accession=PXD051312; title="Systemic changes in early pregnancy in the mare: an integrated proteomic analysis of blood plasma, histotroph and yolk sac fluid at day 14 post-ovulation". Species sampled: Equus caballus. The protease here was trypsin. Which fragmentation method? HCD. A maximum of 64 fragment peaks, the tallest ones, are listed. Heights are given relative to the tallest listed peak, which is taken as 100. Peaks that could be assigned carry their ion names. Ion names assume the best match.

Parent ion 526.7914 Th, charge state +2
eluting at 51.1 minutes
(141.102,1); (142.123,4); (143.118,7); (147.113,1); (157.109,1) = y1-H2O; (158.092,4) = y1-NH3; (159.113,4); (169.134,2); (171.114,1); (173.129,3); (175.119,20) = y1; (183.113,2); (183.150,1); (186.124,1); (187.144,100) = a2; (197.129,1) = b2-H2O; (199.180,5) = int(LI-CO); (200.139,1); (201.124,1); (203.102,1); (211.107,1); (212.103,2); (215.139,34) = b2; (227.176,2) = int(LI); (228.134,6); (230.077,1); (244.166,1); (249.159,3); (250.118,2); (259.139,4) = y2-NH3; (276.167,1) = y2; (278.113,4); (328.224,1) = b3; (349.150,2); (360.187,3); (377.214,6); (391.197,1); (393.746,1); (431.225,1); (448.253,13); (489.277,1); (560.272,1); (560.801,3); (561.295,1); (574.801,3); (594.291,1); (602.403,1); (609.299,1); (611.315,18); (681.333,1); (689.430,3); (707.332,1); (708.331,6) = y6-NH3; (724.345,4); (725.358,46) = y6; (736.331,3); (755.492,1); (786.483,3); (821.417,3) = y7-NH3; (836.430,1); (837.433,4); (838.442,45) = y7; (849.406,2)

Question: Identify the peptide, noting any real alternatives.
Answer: TLIYATNTR - 95%

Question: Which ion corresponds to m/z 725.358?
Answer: Ion y6 is the peak at m/z 725.358: the last 6 residues (YATNTR), charge 1+.

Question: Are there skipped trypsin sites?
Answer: No, none.

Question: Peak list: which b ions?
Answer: b2 and b3.